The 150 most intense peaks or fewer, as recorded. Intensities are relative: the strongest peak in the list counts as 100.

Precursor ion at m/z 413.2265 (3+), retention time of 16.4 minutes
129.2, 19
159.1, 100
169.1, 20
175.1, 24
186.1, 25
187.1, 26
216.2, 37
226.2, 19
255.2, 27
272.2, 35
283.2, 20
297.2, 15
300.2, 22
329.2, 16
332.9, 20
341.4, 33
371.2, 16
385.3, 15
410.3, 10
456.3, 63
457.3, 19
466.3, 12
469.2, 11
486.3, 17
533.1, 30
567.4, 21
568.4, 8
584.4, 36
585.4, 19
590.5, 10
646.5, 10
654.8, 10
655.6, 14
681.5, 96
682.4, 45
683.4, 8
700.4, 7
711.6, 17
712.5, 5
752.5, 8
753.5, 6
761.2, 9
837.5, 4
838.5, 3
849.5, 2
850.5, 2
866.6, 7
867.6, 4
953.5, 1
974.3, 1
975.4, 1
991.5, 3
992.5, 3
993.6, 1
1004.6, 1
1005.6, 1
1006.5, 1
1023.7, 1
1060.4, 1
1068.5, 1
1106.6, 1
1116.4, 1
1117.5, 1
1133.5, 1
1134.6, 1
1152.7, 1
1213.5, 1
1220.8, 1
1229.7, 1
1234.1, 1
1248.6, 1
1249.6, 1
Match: SVANNAPQALPR
Reliability: high, 99%
Could also be: n/a
Modified residues: none
Elemental formula: C52H88N18O17
Calculated mass: 1236.6575 Da
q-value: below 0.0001
Taxon: Mus musculus
Precursor neutral mass: 1236.658 Da
Stretches of unproven order: S1-V2, A3-N4
Assignments: a2 = 159.1, b2-H2O = 169.1, y1 = 175.1, b2 = 187.1, y2-NH3 = 255.2, y2 = 272.2, y6²⁺ = 341.4, y3 = 385.3, y4 = 456.3, y4+i = 457.3, b5-NH3 = 469.2, b5 = 486.3, y5 = 584.4, y6 = 681.5, y6+i = 682.4, y7 = 752.5, y8-NH3 = 849.5, y8 = 866.6, y8+i = 867.6

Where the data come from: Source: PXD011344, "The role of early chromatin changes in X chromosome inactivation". The material is from Mus musculus. Sample details: strain: TX1072 female embryonic stem cell line or derived clone; material: embryonic stem cell nuclear extract; extract: anti-FLAG immunoprecipitation, on-bead digest. Enzymatic digestion was performed using trypsin. The fragmentation method was HCD, and the measurements were made on Orbitrap Fusion. Fragment masses are of low resolution, good to about 0.5 m/z.